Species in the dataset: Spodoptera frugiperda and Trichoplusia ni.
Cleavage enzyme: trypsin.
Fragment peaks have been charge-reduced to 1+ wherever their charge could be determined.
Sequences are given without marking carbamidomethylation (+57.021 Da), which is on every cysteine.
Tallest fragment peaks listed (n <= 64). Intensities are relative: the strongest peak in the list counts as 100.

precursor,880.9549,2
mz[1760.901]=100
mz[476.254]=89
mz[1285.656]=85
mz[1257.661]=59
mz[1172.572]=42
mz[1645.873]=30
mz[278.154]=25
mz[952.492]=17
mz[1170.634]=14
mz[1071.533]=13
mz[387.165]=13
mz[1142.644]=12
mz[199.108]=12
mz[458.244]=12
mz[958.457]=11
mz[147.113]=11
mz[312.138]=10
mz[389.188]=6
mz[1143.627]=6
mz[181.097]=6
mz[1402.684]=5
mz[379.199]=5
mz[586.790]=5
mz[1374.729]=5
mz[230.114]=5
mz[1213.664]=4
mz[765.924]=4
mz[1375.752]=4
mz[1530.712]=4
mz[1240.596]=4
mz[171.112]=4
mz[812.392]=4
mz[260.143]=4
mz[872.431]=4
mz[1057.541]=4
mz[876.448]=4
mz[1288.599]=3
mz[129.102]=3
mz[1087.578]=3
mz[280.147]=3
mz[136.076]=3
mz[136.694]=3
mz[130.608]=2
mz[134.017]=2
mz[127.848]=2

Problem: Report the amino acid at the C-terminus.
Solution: It is lysine (K).

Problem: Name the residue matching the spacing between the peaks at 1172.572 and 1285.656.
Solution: Difference 113.084, in line with leucine or isoleucine (L/I) (residue mass 113.084).

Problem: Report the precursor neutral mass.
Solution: It comes to 1759.895 Da, via (m/z − 1.00728) × 2.

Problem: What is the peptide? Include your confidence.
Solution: N[Deamidated]DRPGGLLQYGIPTMK
Chance of being right: 0.98

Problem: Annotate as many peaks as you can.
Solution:
m/z 129.102: y1-H2O
m/z 136.076: imm Y
m/z 147.113: y1
m/z 171.112: internal GL
m/z 181.097: internal PT-H2O
m/z 199.108: internal PT
m/z 260.143: y2-H2O
m/z 278.154: y2
m/z 379.199: y3
m/z 387.165: b3
m/z 458.244: y4-H2O
m/z 476.254: y4
m/z 586.790: b11 2+
m/z 765.924: y14 2+
m/z 952.492: b9
m/z 1172.572: b11
m/z 1257.661: a12
m/z 1285.656: b12
m/z 1645.873: y15
m/z 1760.901: precursor